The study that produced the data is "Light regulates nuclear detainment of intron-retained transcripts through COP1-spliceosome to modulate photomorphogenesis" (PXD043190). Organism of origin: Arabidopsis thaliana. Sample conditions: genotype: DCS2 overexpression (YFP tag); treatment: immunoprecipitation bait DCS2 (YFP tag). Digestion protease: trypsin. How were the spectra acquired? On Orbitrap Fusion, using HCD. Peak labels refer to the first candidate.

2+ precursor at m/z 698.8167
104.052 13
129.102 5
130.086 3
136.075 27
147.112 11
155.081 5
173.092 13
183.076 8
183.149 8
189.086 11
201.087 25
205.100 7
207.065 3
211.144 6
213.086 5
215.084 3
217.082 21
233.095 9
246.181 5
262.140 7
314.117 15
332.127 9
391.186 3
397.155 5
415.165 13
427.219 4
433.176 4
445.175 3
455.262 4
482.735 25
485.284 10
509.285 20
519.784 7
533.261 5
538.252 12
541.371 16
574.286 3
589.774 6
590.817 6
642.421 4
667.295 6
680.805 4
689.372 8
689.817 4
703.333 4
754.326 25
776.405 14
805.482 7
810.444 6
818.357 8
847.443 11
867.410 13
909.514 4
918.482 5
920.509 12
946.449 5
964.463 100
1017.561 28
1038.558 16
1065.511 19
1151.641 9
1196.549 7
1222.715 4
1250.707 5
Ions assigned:
104.052	imm(M)
129.102	y1-H2O
130.086	y1-NH3
147.112	y1
173.092	a2
183.076	b2-H2O
183.149	int PL-CO
201.087	b2
205.100	int MT-CO
211.144	int PL
215.084	int MT-H2O
233.095	int MT
262.140	y2
314.117	b3-H2O
332.127	b3
391.186	y3
415.165	b4-H2O
427.219	int PLSE
433.176	b4
482.735	y8++
533.261	y9++
538.252	y4
574.286	int PLSEF
589.774	y10-H2O++
667.295	y5
689.817	precursor-H2O++
703.333	int PLSEFE
754.326	y6
867.410	y7
946.449	y8-H2O
964.463	y8
1065.511	y9
1196.549	y10
Peptide candidates: {"EAMTPLSEFEDK": "secure, 99%"}
Formula: C60H93N13O23S | Calculated mass: 1395.6228 Da | Precursor mass error: -2.8 ppm | Share of listed intensity explained: 58% | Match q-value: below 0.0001 | Protein: Elongation factor 2 (LOS1, Q9ASR1) | Position in protein: 831-842 | Observed mass: 1395.619 Da | Order not shown by the fragments: E1-A2
Likely co-fragmented peptide: SEYPDYTPLLAK/2 at m/z 698.85, with b2 217.082, y5 541.371, y6 642.421, y7 805.482, y8 920.509, y9 1017.561